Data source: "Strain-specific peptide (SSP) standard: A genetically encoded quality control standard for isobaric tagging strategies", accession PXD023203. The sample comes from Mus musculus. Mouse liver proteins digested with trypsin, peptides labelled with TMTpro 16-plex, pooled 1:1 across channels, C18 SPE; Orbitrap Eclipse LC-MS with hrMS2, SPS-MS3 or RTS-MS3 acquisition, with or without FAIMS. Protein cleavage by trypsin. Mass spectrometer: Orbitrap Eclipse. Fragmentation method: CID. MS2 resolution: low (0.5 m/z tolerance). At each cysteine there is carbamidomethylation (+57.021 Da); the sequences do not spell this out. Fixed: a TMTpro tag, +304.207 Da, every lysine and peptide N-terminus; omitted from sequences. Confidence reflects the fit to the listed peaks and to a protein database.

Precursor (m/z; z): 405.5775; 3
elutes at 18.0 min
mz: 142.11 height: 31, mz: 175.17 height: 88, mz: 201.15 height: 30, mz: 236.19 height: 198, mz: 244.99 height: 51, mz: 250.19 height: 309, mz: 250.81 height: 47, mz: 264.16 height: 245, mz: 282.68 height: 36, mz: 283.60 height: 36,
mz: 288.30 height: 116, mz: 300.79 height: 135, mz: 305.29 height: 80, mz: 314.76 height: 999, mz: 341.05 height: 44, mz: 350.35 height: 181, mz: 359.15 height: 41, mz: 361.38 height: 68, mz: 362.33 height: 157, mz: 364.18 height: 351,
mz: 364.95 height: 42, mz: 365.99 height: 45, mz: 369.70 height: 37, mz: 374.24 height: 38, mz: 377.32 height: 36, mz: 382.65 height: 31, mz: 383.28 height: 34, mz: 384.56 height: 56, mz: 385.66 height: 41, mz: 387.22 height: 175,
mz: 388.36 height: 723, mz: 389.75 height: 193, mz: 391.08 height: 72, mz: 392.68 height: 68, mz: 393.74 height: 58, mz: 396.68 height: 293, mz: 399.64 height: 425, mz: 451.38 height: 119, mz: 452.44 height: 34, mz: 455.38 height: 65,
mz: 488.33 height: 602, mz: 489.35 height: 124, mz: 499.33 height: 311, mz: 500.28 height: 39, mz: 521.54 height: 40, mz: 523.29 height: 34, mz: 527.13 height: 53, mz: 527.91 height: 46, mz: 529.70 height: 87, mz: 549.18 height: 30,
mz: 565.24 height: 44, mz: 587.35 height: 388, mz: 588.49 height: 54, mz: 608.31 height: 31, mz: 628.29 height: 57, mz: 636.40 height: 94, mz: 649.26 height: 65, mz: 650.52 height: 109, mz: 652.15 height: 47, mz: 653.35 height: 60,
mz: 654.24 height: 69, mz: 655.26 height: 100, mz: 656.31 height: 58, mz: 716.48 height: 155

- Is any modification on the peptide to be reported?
  Modifications to report: none.

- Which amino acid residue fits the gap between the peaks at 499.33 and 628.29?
  The gap comes to 128.96. The residue that fits is glutamate (E), residue mass 129.04.

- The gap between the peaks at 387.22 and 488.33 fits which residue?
  The gap amounts to 101.11; the matching residue is threonine (T) at residue mass 101.05.

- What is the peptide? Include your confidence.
  GHEVTVLR 99%

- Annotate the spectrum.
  {"175.17": "y1", "250.19": "b2 2+", "288.30": "y2", "314.76": "b3 2+", "362.33": "b1", "364.18": "b4 2+", "387.22": "y3", "399.64": "precursor-H2O 3+", "488.33": "y4", "489.35": "y4 iso1", "499.33": "b2", "500.28": "b2 iso1", "587.35": "y5", "588.49": "y5 iso1", "628.29": "b3", "716.48": "y6"}